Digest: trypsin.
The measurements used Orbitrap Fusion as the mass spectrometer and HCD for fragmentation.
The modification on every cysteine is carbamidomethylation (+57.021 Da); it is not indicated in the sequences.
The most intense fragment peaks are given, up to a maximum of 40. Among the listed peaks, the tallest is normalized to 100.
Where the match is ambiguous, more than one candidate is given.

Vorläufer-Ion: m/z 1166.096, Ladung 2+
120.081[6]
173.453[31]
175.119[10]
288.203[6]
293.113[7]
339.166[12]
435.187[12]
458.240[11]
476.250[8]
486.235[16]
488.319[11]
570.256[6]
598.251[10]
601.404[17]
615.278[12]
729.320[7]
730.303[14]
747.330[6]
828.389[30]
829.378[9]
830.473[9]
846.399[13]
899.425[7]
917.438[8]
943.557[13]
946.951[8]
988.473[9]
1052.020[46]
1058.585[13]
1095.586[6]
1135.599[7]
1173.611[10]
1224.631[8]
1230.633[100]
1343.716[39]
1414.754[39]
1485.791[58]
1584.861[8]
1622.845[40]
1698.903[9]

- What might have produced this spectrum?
  EGLGFENVAAIGDDLNDLSLLR (secure, 99%)

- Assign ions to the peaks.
  120.081 [immonium F]; 175.119 [y1]; 288.203 [y2]; 339.166 [b4-H2O]; 486.235 [b5-H2O]; 488.319 [y4]; 601.404 [y5]; 615.278 [b6-H2O]; 729.320 [b7-H2O]; 730.303 [b7-NH3]; 747.330 [b7]; 828.389 [b8-H2O]; 829.378 [b8-NH3]; 830.473 [y7]; 846.399 [b8]; 899.425 [b9-H2O]; 917.438 [b9]; 943.557 [y8]; 988.473 [b10]; 1058.585 [y9]; 1173.611 [y10]; 1230.633 [y11]; 1343.716 [y12]; 1414.754 [y13]; 1485.791 [y14]; 1584.861 [y15]; 1698.903 [y16]

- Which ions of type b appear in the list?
  b7, b8, b9 and b10.

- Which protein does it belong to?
  3-deoxy-D-manno-octulosonate 8-phosphate phosphatase KdsC (kdsC, A0AA86AKC0, Sulfurospirillum multivorans), residues 90 to 111.